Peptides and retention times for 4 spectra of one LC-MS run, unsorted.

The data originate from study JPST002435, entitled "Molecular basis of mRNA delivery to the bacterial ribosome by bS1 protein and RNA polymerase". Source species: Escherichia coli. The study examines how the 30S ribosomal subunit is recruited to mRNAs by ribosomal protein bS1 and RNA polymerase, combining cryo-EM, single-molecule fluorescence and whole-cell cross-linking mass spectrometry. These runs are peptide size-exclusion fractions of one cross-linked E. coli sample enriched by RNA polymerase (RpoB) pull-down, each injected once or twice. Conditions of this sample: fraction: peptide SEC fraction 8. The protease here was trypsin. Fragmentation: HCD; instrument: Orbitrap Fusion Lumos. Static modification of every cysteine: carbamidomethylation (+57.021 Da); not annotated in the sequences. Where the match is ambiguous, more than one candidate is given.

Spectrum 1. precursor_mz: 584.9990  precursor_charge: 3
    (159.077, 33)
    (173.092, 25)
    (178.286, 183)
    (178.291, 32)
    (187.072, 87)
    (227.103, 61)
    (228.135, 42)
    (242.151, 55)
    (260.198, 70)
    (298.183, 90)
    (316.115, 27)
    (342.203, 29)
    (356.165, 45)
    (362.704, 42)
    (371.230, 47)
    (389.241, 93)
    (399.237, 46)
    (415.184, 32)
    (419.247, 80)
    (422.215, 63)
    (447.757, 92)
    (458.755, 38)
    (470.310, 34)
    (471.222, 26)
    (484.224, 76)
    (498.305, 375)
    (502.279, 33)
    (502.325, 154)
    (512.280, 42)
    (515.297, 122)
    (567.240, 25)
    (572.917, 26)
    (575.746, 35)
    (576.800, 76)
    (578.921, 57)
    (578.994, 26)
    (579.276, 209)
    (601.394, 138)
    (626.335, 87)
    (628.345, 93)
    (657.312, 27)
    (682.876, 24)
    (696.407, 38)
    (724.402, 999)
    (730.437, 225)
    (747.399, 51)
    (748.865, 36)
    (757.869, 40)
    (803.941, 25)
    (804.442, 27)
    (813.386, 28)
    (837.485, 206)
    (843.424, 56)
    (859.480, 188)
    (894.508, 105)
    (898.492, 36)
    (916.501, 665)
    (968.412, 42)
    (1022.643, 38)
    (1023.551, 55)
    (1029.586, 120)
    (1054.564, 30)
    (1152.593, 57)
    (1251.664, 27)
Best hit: RIEVPEIGEEVIEIK (0.99)
Ions assigned:
    (159.077, 33) (internal-GE-CO)
    (173.092, 25) (?)
    (178.286, 183) (?)
    (178.291, 32) (?)
    (187.072, 87) (internal-GE)
    (227.103, 61) (internal-PE)
    (228.135, 42) (?)
    (242.151, 55) (?)
    (260.198, 70) (y2)
    (298.183, 90) (b5++)
    (316.115, 27) (internal-GEE)
    (342.203, 29) (internal-IEV)
    (356.165, 45) (?)
    (362.704, 42) (b6++)
    (371.230, 47) (y3-H2O)
    (389.241, 93) (y3)
    (399.237, 46) (b3)
    (415.184, 32) (internal-GEEV)
    (419.247, 80) (b7++)
    (422.215, 63) (?)
    (447.757, 92) (b8++)
    (458.755, 38) (y8++)
    (470.310, 34) (a4)
    (471.222, 26) (?)
    (484.224, 76) (?)
    (498.305, 375) (b4)
    (502.279, 33) (?)
    (502.325, 154) (y4)
    (512.280, 42) (b9++)
    (515.297, 122) (y9++)
    (567.240, 25) (?)
    (572.917, 26) (?)
    (575.746, 35) (?)
    (576.800, 76) (b10++)
    (578.921, 57) (?)
    (578.994, 26) (precursor-H2O+++)
    (579.276, 209) (?)
    (601.394, 138) (y5)
    (626.335, 87) (b11++)
    (628.345, 93) (y11++)
    (657.312, 27) (?)
    (682.876, 24) (b12++)
    (696.407, 38) (a6)
    (724.402, 999) (b6)
    (730.437, 225) (y6)
    (747.399, 51) (b13++)
    (748.865, 36) (?)
    (757.869, 40) (?)
    (803.941, 25) (b14++)
    (804.442, 27) (b14++ isotope)
    (813.386, 28) (?)
    (837.485, 206) (b7)
    (843.424, 56) (?)
    (859.480, 188) (y7)
    (894.508, 105) (b8)
    (898.492, 36) (y8-H2O)
    (916.501, 665) (y8)
    (968.412, 42) (?)
    (1022.643, 38) (?)
    (1023.551, 55) (b9)
    (1029.586, 120) (y9)
    (1054.564, 30) (?)
    (1152.593, 57) (b10)
    (1251.664, 27) (b11)
Eluted at 62.1 min

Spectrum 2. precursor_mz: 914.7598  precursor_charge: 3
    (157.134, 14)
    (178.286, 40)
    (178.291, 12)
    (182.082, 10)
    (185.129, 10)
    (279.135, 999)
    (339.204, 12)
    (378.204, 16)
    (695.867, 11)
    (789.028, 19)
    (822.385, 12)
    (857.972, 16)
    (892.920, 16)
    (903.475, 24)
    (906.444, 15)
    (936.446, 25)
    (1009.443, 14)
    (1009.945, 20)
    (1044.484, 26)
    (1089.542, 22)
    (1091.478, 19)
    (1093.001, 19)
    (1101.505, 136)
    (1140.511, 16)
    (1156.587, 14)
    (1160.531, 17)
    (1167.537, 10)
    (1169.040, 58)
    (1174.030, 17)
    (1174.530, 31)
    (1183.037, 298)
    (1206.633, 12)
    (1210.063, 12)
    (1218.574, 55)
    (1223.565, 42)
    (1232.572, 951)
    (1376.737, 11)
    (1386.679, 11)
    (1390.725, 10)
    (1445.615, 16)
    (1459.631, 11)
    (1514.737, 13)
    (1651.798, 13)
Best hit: ALSQFMLDLHTEQHGYSENYVPY (0.99)
Ions assigned:
    (157.134, 14) (a2)
    (178.286, 40) (?)
    (178.291, 12) (?)
    (182.082, 10) (y1)
    (185.129, 10) (b2)
    (279.135, 999) (y2)
    (339.204, 12) (?)
    (378.204, 16) (y3)
    (695.867, 11) (?)
    (789.028, 19) (?)
    (822.385, 12) (?)
    (857.972, 16) (?)
    (892.920, 16) (?)
    (903.475, 24) (?)
    (906.444, 15) (b8)
    (936.446, 25) (b16++)
    (1009.443, 14) (?)
    (1009.945, 20) (?)
    (1044.484, 26) (b18++)
    (1089.542, 22) (?)
    (1091.478, 19) (y9)
    (1093.001, 19) (b19-NH3++)
    (1101.505, 136) (b19++)
    (1140.511, 16) (?)
    (1156.587, 14) (b10)
    (1160.531, 17) (?)
    (1167.537, 10) (?)
    (1169.040, 58) (?)
    (1174.030, 17) (b20-H2O++)
    (1174.530, 31) (b20-NH3++)
    (1183.037, 298) (b20++)
    (1206.633, 12) (?)
    (1210.063, 12) (?)
    (1218.574, 55) (?)
    (1223.565, 42) (b21-H2O++)
    (1232.572, 951) (b21++)
    (1376.737, 11) (?)
    (1386.679, 11) (b12)
    (1390.725, 10) (?)
    (1445.615, 16) (?)
    (1459.631, 11) (?)
    (1514.737, 13) (b13)
    (1651.798, 13) (b14)
Eluted at 71.0 min

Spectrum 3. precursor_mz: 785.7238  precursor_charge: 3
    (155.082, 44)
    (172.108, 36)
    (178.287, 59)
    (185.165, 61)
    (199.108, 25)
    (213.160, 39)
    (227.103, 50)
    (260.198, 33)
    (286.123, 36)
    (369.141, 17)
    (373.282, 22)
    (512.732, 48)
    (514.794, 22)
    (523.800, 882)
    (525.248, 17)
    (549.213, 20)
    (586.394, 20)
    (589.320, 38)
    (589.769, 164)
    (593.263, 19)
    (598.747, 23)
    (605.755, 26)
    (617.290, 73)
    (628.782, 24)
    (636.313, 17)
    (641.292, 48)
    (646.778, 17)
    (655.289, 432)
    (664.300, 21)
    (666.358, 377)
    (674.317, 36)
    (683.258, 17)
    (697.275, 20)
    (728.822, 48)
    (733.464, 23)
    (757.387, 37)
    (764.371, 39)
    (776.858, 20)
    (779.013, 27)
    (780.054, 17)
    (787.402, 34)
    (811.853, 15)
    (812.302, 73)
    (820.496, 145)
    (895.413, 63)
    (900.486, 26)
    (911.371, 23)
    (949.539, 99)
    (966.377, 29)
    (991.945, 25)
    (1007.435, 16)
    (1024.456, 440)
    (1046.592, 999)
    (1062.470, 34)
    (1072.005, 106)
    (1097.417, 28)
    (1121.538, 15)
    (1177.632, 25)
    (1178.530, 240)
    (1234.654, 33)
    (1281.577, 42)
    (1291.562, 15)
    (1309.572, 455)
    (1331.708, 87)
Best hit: IVDGNHQMEPGMPESFNVLLK (0.99)
Ions assigned:
    (155.082, 44) (internal-PG)
    (172.108, 36) (?)
    (178.287, 59) (?)
    (185.165, 61) (a2)
    (199.108, 25) (internal-EP-CO)
    (213.160, 39) (b2)
    (227.103, 50) (internal-EP)
    (260.198, 33) (y2)
    (286.123, 36) (internal-PGM)
    (369.141, 17) (?)
    (373.282, 22) (y3)
    (512.732, 48) (b9++)
    (514.794, 22) (y9-H2O++)
    (523.800, 882) (y9++)
    (525.248, 17) (?)
    (549.213, 20) (?)
    (586.394, 20) (y5)
    (589.320, 38) (y10++)
    (589.769, 164) (b11++)
    (593.263, 19) (?)
    (598.747, 23) (?)
    (605.755, 26) (?)
    (617.290, 73) (?)
    (628.782, 24) (?)
    (636.313, 17) (b6)
    (641.292, 48) (?)
    (646.778, 17) (b12-NH3++)
    (655.289, 432) (b12++)
    (664.300, 21) (?)
    (666.358, 377) (y12++)
    (674.317, 36) (internal-PESFNV)
    (683.258, 17) (?)
    (697.275, 20) (?)
    (728.822, 48) (?)
    (733.464, 23) (y6)
    (757.387, 37) (?)
    (764.371, 39) (b7)
    (776.858, 20) (?)
    (779.013, 27) (?)
    (780.054, 17) (precursor-NH3+++)
    (787.402, 34) (y14-H2O++)
    (811.853, 15) (b15++)
    (812.302, 73) (?)
    (820.496, 145) (y7)
    (895.413, 63) (b8)
    (900.486, 26) (?)
    (911.371, 23) (?)
    (949.539, 99) (y8)
    (966.377, 29) (?)
    (991.945, 25) (b18++)
    (1007.435, 16) (b9-NH3)
    (1024.456, 440) (b9)
    (1046.592, 999) (y9)
    (1062.470, 34) (?)
    (1072.005, 106) (y19++)
    (1097.417, 28) (?)
    (1121.538, 15) (y20++)
    (1177.632, 25) (y10)
    (1178.530, 240) (b11)
    (1234.654, 33) (y11)
    (1281.577, 42) (a12)
    (1291.562, 15) (b12-H2O)
    (1309.572, 455) (b12)
    (1331.708, 87) (y12)
Eluted at 63.9 min

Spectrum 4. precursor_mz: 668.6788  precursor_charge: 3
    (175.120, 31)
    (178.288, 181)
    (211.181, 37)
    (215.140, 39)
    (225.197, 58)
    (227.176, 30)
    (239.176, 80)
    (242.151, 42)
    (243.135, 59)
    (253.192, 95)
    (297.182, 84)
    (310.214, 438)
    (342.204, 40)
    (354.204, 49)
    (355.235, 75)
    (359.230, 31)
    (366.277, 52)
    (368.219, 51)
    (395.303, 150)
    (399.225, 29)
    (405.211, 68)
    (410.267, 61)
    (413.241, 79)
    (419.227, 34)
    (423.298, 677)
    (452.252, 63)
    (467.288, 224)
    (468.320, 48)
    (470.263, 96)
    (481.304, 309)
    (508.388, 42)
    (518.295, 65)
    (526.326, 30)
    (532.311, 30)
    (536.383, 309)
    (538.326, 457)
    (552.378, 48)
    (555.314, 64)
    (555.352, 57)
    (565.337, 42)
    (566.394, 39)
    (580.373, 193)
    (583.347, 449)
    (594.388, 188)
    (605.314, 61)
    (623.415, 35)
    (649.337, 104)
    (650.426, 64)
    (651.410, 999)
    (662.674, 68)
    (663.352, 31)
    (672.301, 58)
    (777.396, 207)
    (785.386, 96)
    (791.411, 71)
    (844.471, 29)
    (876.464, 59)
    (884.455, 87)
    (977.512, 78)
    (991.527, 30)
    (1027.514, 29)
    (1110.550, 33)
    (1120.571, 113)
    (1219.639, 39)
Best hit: IEGGEWLVE[Methyl]TVQMLTER (0.90)
Ions assigned:
    (175.120, 31) (y1)
    (178.288, 181) (?)
    (211.181, 37) (?)
    (215.140, 39) (a2)
    (225.197, 58) (?)
    (227.176, 30) (?)
    (239.176, 80) (?)
    (242.151, 42) (?)
    (243.135, 59) (b2)
    (253.192, 95) (?)
    (297.182, 84) (?)
    (310.214, 438) (?)
    (342.204, 40) (?)
    (354.204, 49) (?)
    (355.235, 75) (?)
    (359.230, 31) (?)
    (366.277, 52) (?)
    (368.219, 51) (?)
    (395.303, 150) (?)
    (399.225, 29) (?)
    (405.211, 68) (y3)
    (410.267, 61) (?)
    (413.241, 79) (?)
    (419.227, 34) (?)
    (423.298, 677) (?)
    (452.252, 63) (?)
    (467.288, 224) (?)
    (468.320, 48) (?)
    (470.263, 96) (?)
    (481.304, 309) (?)
    (508.388, 42) (?)
    (518.295, 65) (y4)
    (526.326, 30) (?)
    (532.311, 30) (?)
    (536.383, 309) (?)
    (538.326, 457) (?)
    (552.378, 48) (?)
    (555.314, 64) (?)
    (555.352, 57) (?)
    (565.337, 42) (?)
    (566.394, 39) (?)
    (580.373, 193) (?)
    (583.347, 449) (?)
    (594.388, 188) (?)
    (605.314, 61) (?)
    (623.415, 35) (?)
    (649.337, 104) (y5)
    (650.426, 64) (?)
    (651.410, 999) (?)
    (662.674, 68) (precursor-H2O+++)
    (663.352, 31) (?)
    (672.301, 58) (b6)
    (777.396, 207) (y6)
    (785.386, 96) (b7)
    (791.411, 71) (?)
    (844.471, 29) (?)
    (876.464, 59) (y7)
    (884.455, 87) (b8)
    (977.512, 78) (y8)
    (991.527, 30) (?)
    (1027.514, 29) (b9)
    (1110.550, 33) (b10-H2O)
    (1120.571, 113) (y9)
    (1219.639, 39) (y10)
Eluted at 100.5 min